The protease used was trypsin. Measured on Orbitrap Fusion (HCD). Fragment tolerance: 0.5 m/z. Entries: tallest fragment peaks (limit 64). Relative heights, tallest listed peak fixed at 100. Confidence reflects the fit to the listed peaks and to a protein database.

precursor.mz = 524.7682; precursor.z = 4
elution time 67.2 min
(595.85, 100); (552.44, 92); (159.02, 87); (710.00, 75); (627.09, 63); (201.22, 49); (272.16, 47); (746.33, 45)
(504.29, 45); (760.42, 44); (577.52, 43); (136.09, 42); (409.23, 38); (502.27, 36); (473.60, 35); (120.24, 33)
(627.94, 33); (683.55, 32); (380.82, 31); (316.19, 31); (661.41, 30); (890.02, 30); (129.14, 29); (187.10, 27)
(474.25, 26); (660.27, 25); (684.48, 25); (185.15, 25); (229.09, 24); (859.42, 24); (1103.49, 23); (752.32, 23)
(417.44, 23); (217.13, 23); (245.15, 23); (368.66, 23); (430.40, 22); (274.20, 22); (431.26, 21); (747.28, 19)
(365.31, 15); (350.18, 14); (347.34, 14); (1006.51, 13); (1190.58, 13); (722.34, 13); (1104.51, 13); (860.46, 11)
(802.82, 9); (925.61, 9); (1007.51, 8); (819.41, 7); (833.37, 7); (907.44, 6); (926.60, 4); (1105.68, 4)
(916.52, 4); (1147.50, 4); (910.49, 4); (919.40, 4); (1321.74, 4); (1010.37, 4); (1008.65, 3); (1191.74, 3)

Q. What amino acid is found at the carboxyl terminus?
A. Arginine, R.

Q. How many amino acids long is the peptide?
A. Peptide length = 18 residues.

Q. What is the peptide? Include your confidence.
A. AGSLYWPMSPFLSLHHPR - near certain

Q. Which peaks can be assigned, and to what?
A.
- 120.24: immonium F
- 129.14: b2
- 136.09: immonium Y
- 159.02: immonium W
- 272.16: y2
- 368.66: y9 3+
- 409.23: y3
- 430.40: y7 2+
- 473.60: y12 3+
- 474.25: b5-H2O
- 552.44: y9 2+
- 595.85: y10 2+
- 660.27: b6-H2O
- 661.41: y11 2+
- 710.00: y12 2+
- 746.33: y6
- 747.28: y6 13C
- 802.82: y13 2+
- 859.42: y7
- 860.46: y7 13C
- 1006.51: y8
- 1007.51: y8 13C
- 1103.49: y9
- 1104.51: y9 13C
- 1190.58: y10
- 1191.74: y10 13C
- 1321.74: y11

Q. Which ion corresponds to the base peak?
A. The ion y10 2+ accounts for m/z 595.85: the last 10 residues (SPFLSLHHPR), charge 2+.

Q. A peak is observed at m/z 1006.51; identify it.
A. m/z 1006.51 = y8; the last 8 residues (FLSLHHPR), charge 1+.

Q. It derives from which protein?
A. Forkhead box protein G1 (Foxg1, Q60987), residues 295 to 312; it is shared, with other genes numbering 2.